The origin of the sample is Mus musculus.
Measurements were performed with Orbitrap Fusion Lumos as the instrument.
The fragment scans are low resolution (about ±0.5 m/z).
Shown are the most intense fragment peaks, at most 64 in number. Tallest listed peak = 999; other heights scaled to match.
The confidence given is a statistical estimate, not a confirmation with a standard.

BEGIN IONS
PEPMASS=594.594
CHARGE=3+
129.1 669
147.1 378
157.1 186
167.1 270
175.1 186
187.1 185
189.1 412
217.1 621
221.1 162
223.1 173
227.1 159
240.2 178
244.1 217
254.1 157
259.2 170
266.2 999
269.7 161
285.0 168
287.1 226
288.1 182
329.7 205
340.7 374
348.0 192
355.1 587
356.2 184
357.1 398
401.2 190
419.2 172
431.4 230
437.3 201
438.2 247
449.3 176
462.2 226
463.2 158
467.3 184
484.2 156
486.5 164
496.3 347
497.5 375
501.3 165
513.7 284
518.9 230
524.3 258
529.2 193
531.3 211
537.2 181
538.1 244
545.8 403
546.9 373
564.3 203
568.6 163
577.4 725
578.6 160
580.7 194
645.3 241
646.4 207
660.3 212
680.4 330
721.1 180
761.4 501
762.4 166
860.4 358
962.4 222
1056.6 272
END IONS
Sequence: SEASSS[Phospho]PPVVTSSSHSR - likely, 65%; or SEAS[Phospho]SSPPVVTSSSHSR - unlikely, 20%; or SEASS[Phospho]SPPVVTSSSHSR - unlikely, 15%
Positional isomers that this scan does not fully resolve.
Organism: Mus musculus
Measured neutral mass: 1780.760 Da
Annotation under the best match: 157.1 y1-18; 175.1 y1; 189.1 a2; 217.1 b2; 357.1 b4-18; 486.5 y4; 529.2 y10^2; 531.3 b6-98; 577.4 y11^2; 660.3 y6; 761.4 y7; 762.4 y7 M+1; 860.4 y8; 1056.6 y10